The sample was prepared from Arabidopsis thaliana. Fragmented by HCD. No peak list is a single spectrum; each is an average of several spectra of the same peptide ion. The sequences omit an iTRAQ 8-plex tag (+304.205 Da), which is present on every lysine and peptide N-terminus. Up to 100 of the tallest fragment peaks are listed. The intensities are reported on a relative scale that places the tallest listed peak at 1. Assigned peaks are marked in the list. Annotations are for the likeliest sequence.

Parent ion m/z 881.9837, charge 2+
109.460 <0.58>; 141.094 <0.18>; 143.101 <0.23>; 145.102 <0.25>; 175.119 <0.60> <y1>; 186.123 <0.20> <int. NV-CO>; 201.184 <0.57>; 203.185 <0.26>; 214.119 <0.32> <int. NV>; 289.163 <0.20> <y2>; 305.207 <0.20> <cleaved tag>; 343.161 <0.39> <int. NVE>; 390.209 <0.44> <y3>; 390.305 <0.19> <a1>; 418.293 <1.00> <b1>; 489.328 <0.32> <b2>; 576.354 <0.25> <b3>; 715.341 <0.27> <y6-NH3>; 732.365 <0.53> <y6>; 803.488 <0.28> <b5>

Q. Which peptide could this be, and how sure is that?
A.
* LASINVENVETNR (99%)